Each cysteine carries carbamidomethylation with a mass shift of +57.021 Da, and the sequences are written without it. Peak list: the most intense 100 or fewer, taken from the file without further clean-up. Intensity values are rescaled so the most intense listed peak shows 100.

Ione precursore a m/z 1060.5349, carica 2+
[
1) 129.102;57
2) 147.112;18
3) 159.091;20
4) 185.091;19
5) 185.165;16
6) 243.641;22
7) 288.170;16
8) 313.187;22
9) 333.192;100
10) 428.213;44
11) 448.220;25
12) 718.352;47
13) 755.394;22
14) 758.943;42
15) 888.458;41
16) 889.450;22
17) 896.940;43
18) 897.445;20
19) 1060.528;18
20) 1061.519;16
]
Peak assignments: 147.112 = y1, 333.192 = y2, 448.220 = y3, 718.352 = y6, 888.458 = y8, 896.940 = y16++, 755.394 = b7, 129.102 = y1-H2O, 185.165 = a2, 185.091 = int PS, 313.187 = int PSK, 428.213 = int DPSK, 159.091 = Imm-W, 897.445 = y16++ iso1
Likeliest peptide: IVDPSKDLNSYGLGNVDWK [high, 90%]
PTMs: none; Calculated mass: 2119.0586 Da; Precursor error: -1.6 ppm; Explained intensity: 79%; Bond coverage: 7 of 18; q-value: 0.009; Observed mass: 2119.055 Da

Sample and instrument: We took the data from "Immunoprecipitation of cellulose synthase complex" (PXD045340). Biological source: Arabidopsis thaliana. The study looks for proteins that interact with the cellulose synthase complex in Arabidopsis. It uses GFP-Trap co-immunoprecipitation from seedlings expressing YFP-CESA6 as bait, with a plasma membrane marker, LTi6b-GFP, as the control, followed by LC-MS/MS. Conditions of this sample: material: seedlings; genotype: expressing LTi6b-GFP; treatment: control bait LTi6b-GFP; time: 10 days old; extract: GFP-Trap immunoprecipitation, on-bead trypsin digest. The digest was prepared with trypsin. The mass spectrometer used was Q Exactive, with HCD as the fragmentation method.